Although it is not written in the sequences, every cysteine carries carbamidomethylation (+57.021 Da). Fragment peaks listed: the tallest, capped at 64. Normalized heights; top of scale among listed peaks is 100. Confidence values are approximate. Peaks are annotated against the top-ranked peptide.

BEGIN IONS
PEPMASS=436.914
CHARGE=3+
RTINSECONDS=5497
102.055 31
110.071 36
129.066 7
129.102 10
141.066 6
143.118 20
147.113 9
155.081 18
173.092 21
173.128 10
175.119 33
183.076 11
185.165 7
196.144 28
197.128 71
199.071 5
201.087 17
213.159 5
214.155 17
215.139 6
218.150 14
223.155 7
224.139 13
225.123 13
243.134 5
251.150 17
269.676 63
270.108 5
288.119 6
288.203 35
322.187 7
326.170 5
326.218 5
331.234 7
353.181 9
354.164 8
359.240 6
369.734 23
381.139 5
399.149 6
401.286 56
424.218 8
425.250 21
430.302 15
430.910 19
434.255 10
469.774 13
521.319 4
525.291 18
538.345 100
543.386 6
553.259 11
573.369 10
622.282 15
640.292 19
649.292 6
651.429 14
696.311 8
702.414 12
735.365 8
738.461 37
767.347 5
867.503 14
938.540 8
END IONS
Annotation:
ion	m/z
y1 +R	175.119
y2 +L	288.203
y3 +I	401.286
y4 +H	538.345
y4++	269.676
y5 +I	651.429
y5++	326.218
y6 +S	738.461
y6++	369.734
y7 +E	867.503
y7++	434.255
y8 +A	938.540
y8++	469.774
y4-NH3	521.319
y7-H2O++	425.250
y9-H2O++	525.291
b2-H2O	224.139
b2-NH3	225.123
b3-H2O	353.181
b3-NH3	354.164
b4-H2O	424.218
b5-H2O	553.259
b6-H2O	640.292
a2	214.155
prec-H2O+++	430.910
internal EA-CO	173.092
internal EA-H2O	183.076
internal EA	201.087
internal LE-CO	215.139
internal IH-CO	223.155
internal LE	243.134
internal IH	251.150
internal AES-H2O	270.108
internal AES	288.119
E immonium	102.055
H immonium	110.071
Peptide candidates: {"QLEAESIHILR": "very high, 99%"}
Elemental formula: C57H97N17O18
Bond coverage: 8 of 10
Residues the ladder does not order: Q1-E3

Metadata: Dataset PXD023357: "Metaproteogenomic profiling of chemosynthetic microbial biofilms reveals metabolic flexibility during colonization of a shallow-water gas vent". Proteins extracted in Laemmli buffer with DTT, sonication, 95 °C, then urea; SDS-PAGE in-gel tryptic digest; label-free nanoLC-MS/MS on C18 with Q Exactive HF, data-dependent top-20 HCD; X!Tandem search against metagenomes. Sample conditions: organism: microbial mat metagenome (Epsilon- and Gammaproteobacteria); material: filamentous microbial biofilm; setting: shallow-water marine gas vent, about 3 m depth; extract: total protein, Laemmli buffer and urea, in-gel trypsin digest; method: label-free nanoLC-MS/MS, C18, Q Exactive HF, data-dependent acquisition. Proteolysis: trypsin.